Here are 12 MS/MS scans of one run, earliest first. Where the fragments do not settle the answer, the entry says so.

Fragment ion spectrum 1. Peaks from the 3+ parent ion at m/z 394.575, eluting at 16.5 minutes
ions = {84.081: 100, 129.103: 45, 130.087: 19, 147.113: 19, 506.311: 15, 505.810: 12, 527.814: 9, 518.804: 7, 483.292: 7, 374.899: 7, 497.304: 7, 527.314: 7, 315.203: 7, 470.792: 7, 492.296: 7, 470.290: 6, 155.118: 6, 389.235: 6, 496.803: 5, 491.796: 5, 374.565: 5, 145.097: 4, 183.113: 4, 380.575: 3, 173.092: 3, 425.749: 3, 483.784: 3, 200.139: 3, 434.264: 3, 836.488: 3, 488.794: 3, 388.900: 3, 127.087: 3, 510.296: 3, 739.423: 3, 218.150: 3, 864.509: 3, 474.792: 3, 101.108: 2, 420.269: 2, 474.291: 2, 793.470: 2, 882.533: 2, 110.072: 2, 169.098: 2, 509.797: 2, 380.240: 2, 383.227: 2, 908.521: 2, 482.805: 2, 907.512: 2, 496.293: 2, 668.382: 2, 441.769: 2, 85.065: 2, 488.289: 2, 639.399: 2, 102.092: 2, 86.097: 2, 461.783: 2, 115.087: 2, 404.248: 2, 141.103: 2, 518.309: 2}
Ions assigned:
  147.113 y1
  218.150 y2
  315.203 y3
  483.292 y5
  639.399 y6
  491.796 y9++
  527.314 y10++
  200.139 b2
  434.264 b8++
  518.309 b10++
  129.103 y1-H2O
  130.087 y1-NH3
  793.470 y7-NH3
  864.509 y8-NH3
  518.804 y10-NH3++
  183.113 b2-NH3
  425.749 b8-NH3++
  509.797 b10-NH3++
  101.108 a1
  388.900 precursor-NH3+++
  84.081 immonium K-NH3
  492.296 y9++ isotope
Match: KATAK[+43.0058]RPAPAK 0.85
Modifications: carbamylation on K5
Calculated mass: 1180.7040 Da

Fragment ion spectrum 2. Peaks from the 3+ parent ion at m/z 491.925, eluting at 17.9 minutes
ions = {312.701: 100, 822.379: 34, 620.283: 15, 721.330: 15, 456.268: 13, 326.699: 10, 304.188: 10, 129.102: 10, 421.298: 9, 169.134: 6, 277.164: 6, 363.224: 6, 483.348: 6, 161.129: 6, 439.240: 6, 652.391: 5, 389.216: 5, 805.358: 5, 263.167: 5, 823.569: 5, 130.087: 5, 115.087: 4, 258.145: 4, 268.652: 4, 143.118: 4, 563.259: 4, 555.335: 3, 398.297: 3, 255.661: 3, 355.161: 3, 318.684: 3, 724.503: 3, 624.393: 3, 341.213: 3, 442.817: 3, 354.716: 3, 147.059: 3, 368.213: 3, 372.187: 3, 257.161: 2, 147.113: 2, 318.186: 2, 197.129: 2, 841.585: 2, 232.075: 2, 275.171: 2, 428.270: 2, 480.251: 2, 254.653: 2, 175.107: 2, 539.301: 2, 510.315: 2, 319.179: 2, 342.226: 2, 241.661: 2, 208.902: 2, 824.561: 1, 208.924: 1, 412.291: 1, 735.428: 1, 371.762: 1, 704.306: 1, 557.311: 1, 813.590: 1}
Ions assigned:
  147.113 y1
  275.171 y2
  389.216 y3
  563.259 y4
  620.283 y5
  721.330 y6
  822.379 y7
  342.226 b3
  456.268 b4
  277.164 b5++
  652.391 b6
  326.699 b6++
  129.102 y1-H2O
  130.087 y1-NH3
  257.161 y2-H2O
  258.145 y2-NH3
  372.187 y3-NH3
  704.306 y6-NH3
  805.358 y7-NH3
  439.240 b4-NH3
  268.652 b5-NH3++
  318.186 b6-NH3++
  735.428 b7-H2O
  428.270 a4
  624.393 a6
Match: GKRNPVTTGC[+71.0371]NQK 0.90
Modifications: propionamide on C10
Calculated mass: 1472.7518 Da

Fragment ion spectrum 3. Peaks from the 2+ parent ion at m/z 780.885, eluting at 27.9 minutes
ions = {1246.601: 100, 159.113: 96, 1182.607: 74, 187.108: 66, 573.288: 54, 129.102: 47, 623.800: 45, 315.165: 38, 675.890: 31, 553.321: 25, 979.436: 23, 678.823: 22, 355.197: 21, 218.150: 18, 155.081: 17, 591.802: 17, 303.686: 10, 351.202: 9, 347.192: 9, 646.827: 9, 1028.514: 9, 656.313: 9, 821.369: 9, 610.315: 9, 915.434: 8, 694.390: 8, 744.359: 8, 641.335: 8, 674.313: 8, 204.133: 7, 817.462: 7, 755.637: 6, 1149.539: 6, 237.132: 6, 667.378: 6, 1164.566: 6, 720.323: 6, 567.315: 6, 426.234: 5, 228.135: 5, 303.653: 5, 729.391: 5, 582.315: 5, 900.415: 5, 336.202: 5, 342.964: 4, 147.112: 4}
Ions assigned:
  347.192 y3
  573.288 y5
  720.323 y6
  821.369 y7
  979.436 y9
  1149.539 y11
  1246.601 y12
  623.800 y12++
  187.108 b2
  315.165 b3
  582.315 b6
  915.434 y9-CH4SO
  591.802 y12-CH4SO++
  678.823 y13-H2O++
  159.113 a2
  155.081 int. PG
  228.135 int. VQ
  355.197 int. PEK
  426.234 int. PEKA
Match: SVQPGLGTTM[+15.9949]PEKAE 0.99
Modifications: oxidation on M10
Calculated mass: 1559.7501 Da

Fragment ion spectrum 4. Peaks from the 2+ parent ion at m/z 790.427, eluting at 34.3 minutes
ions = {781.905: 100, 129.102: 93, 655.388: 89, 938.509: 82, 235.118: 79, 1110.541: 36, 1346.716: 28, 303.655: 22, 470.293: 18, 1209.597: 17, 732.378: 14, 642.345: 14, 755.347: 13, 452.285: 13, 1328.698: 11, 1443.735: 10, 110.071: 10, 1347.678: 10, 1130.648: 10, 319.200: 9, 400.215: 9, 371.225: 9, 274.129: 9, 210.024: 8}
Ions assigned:
  655.388 y6
  938.509 y9
  1110.541 y11
  371.225 b3
  470.293 b4
  642.345 b6
  452.285 b4-H2O
  781.905 precursor-NH3++
  400.215 int. KVGD
Match: ELKVGDPADPAQVAR[+14.0157] 0.35

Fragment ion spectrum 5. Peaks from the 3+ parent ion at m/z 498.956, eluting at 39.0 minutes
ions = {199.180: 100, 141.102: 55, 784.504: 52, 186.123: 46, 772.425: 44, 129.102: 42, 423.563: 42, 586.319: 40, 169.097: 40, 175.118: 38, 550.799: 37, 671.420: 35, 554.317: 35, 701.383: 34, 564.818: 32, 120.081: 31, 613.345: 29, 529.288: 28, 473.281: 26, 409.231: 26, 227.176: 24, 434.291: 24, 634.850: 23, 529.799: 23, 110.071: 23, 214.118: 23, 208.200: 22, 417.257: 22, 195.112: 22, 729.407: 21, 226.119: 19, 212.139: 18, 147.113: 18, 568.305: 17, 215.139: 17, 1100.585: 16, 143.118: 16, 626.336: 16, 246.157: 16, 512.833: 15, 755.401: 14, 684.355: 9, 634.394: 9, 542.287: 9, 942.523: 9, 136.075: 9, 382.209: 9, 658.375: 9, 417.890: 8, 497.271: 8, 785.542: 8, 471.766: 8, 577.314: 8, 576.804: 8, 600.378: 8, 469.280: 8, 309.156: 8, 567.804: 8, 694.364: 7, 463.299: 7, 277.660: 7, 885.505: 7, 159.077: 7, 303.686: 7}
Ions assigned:
  175.118 y1
  246.157 y2
  417.257 y3
  554.317 y4
  277.660 y4++
  701.383 y5
  772.425 y6
  885.505 y7
  942.523 y8
  471.766 y8++
  1100.585 y10
  550.799 y10++
  586.319 y11++
  634.850 y12++
  423.563 y12+++
  227.176 b2
  684.355 y5-NH3
  755.401 y6-NH3
  542.287 y10-NH3++
  577.314 y11-H2O++
  626.336 y12-NH3++
  199.180 a2
  141.102 int. PA-CO
  159.077 int. GT
  169.097 int. PA
  226.119 int. PAG
  497.271 int. PAGTGL
  110.071 immonium H
  120.081 immonium F
Match: LIPAGTGLAFHK[+43.0058]AR 0.90
Modifications: carbamylation on K12
Calculated mass: 1493.8467 Da

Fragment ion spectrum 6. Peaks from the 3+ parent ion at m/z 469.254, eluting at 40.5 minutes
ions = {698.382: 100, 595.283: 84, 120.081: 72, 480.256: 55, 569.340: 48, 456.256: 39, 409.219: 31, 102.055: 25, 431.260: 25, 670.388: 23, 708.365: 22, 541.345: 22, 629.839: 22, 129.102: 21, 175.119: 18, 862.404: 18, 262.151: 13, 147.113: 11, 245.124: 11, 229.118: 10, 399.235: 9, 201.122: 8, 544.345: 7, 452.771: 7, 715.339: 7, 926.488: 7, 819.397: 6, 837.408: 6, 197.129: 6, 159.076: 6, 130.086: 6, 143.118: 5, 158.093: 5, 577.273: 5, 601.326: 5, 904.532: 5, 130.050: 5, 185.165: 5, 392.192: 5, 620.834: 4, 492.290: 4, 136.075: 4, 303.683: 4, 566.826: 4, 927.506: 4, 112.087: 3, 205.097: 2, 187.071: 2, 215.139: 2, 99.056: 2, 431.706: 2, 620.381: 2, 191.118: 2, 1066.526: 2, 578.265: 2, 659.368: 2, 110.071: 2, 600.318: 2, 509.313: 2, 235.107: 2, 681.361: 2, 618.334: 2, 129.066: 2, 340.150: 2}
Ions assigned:
  175.119 y1
  262.151 y2
  409.219 y3
  480.256 y4
  595.283 y5
  708.365 y6
  837.408 y7
  399.235 b3
  456.256 b4
  569.340 b5
  698.382 b6
  926.488 b8
  158.093 y1-NH3
  245.124 y2-NH3
  392.192 y3-NH3
  577.273 y5-H2O
  819.397 y7-H2O
  191.118 b3-H2O++
  681.361 b6-NH3
  541.345 a5
  670.388 a6
  159.076 int. EG-CO
  187.071 int. EG
  201.122 int. ID-CO
  229.118 int. ID
  235.107 int. FS
  102.055 immonium E
  112.087 immonium R-NH3
  120.081 immonium F
Match: RIEGLEIDAFSR 0.85
Modifications: none
Calculated mass: 1404.7361 Da

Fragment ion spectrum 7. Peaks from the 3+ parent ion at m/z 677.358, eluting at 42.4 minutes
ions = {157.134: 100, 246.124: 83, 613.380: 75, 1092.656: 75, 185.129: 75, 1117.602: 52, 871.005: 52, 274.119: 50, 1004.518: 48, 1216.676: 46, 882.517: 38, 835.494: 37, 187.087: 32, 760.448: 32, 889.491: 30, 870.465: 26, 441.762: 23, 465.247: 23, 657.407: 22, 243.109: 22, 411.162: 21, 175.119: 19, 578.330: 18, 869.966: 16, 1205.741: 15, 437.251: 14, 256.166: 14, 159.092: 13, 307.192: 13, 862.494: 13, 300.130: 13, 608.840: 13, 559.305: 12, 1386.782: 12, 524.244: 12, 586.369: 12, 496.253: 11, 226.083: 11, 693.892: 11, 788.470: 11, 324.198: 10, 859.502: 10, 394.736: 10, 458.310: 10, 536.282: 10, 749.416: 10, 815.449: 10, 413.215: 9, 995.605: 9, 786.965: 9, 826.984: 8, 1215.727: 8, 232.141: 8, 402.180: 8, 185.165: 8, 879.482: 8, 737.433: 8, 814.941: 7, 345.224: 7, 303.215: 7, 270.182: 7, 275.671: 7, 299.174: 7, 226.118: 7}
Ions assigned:
  175.119 y1
  232.141 y2
  345.224 y3
  889.491 y9
  1004.518 y10
  1117.602 y11
  559.305 y11++
  1216.676 y12
  608.840 y12++
  226.118 b2
Match: QPAGAGTIDVIDSGTEAVIGR via the M+3 peak 0.75

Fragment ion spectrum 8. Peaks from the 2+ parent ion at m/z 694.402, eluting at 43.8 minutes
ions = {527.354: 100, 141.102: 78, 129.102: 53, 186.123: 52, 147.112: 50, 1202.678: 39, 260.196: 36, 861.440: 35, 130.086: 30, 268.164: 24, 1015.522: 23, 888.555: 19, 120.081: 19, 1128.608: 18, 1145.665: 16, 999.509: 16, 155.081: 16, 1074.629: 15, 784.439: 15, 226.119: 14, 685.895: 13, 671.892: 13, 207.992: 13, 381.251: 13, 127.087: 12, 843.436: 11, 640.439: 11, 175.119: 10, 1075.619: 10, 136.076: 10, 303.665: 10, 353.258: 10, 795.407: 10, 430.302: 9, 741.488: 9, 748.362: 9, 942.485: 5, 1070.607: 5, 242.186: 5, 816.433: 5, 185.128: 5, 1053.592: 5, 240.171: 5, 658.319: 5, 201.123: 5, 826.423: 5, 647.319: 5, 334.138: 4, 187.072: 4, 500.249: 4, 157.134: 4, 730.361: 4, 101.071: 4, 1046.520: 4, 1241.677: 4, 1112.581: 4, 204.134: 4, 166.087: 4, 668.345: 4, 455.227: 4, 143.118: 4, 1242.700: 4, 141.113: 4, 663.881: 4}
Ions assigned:
  147.112 y1
  260.196 y2
  430.302 y4
  527.354 y5
  640.439 y6
  741.488 y7
  888.555 y8
  1074.629 y10
  1145.665 y11
  1202.678 y12
  500.249 b5
  647.319 b6
  748.362 b7
  861.440 b8
  1015.522 b10
  1128.608 b11
  1241.677 b12
  129.102 y1-H2O
  130.086 y1-NH3
  242.186 y2-H2O
  226.119 b2-NH3
  730.361 b7-H2O
  843.436 b8-H2O
  685.895 precursor-NH3++
  127.087 int. PG-CO
  155.081 int. PG
  187.072 int. GE
  268.164 int. LPG
  334.138 int. GEF
  381.251 int. LPGL
  120.081 immonium F
Match: K[+57.0215]GAGEFTLPGLLK 0.55; or [+57.0215]-KGAGEFTLPGLLK 0.20
The peaks do not settle the modification site.

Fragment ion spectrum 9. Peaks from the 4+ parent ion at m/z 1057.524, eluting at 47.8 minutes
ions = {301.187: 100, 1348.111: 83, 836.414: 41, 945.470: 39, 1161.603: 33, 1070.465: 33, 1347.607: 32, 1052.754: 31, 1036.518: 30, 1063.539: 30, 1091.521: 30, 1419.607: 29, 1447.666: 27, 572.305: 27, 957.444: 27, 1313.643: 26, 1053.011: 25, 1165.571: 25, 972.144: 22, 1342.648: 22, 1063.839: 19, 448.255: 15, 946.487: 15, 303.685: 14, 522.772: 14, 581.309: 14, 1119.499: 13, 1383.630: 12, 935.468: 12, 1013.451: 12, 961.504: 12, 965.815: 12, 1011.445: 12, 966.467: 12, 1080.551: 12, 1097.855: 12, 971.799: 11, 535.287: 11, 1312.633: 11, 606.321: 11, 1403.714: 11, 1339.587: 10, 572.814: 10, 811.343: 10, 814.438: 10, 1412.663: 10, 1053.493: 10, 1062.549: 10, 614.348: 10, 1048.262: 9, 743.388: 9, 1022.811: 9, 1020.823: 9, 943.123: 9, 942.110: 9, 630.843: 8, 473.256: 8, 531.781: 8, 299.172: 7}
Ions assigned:
  301.187 y3
  448.255 y4
  535.287 y5
  606.321 y6
  836.414 y8
  935.468 y9
  1036.518 y10
  1165.571 y11
  1312.633 y12
  1347.607 y25++
  614.348 b6
  743.388 b7
  814.438 b8
  961.504 b9
  1062.549 b10
  531.781 b10++
  1161.603 b11
  581.309 b11++
  630.843 b12++
  1313.643 b25++
  522.772 b10-H2O++
  572.305 b11-H2O++
  1412.663 b27-NH3++
  1348.111 y25++ isotope
Match: TVGDKLEAFTVVAAKPGFNNHEENGQSAFETVTEASFPGK via the M+3 peak 0.50; or TVGDKLEAFTVVAAKPGFNNHEEN[+0.9840]GQSAFETVTEASFPGK via the M+2 peak 0.25
The extra dalton could be deamidation or an isotope peak.

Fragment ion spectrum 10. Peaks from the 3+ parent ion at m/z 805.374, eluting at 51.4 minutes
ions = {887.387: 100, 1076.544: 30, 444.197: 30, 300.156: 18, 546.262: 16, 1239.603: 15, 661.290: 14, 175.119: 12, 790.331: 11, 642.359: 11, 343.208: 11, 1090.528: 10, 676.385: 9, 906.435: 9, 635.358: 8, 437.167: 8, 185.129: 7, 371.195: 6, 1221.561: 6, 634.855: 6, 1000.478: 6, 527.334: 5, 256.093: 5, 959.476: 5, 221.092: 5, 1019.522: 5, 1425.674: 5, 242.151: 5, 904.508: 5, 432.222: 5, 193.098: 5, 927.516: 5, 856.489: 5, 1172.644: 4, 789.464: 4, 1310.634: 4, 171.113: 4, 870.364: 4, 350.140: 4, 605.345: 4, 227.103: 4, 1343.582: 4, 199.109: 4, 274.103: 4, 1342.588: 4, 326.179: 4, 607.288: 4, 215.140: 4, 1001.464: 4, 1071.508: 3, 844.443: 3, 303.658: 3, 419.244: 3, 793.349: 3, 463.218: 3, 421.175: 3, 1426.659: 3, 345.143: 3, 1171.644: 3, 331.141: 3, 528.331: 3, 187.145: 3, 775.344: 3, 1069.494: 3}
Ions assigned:
  175.119 y1
  432.222 y4
  546.262 y5
  661.290 y6
  790.331 y7
  887.387 y8
  444.197 y8++
  1000.478 y9
  1071.508 y10
  331.141 b3
  607.288 b5
  793.349 b7
  906.435 b8
  1069.494 b9
  1342.588 b12
  870.364 y8-NH3
  775.344 b7-H2O
  185.129 int. AL
  193.098 int. YG-CO
  199.109 int. PE-CO
  221.092 int. YG
  227.103 int. PE
  256.093 int. GTD-H2O
  274.103 int. GTD
  300.156 int. DAL
  345.143 int. GTDA
  437.167 int. YGTD
  463.218 int. LYDA
  1343.582 b12 isotope
Match: WGSLYDALYGTDALPEDNGAER via the M+1 peak 0.99
Modifications: none
Calculated mass: 2412.0870 Da

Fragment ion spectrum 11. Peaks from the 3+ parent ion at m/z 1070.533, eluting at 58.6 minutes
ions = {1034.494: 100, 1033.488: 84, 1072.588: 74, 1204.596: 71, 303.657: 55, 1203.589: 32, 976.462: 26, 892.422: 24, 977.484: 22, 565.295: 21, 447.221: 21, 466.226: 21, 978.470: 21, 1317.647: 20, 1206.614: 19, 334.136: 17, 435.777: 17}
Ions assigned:
  466.226 y4
  565.295 y5
  976.462 y9
  1033.488 y10
  1203.589 y12
  334.136 b3
  447.221 b4
  1034.494 y10 isotope
Match: FGELLGKPN[+0.9840]GGGDAGFFDLLGLGPQGEVGFDK 0.50; or FGELLGKPNGGGDAGFFDLLGLGPQGEVGFDK via the M+1 peak 0.05

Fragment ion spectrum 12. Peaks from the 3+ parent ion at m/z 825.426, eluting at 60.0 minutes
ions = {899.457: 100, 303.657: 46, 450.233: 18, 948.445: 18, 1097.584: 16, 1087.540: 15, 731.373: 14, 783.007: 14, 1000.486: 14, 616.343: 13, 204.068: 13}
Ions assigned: no assignments
Match: none found

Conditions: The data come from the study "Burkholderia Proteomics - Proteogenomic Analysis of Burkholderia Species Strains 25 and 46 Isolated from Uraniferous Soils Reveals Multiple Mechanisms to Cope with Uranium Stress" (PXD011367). Organism(s): Burkholderia sp. H5.7(2011). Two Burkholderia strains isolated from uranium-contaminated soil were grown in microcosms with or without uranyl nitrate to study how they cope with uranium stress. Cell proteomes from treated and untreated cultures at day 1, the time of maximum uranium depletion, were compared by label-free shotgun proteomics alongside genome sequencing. The sample: strain: SRS-46; genome: SAMN08567954; material: cells; treatment: uranyl nitrate; dose: 1000 µM uranium; time: 1 day; medium: 4 M medium with 0.04% yeast extract. Proteins were digested with trypsin. Instrument = Q Exactive.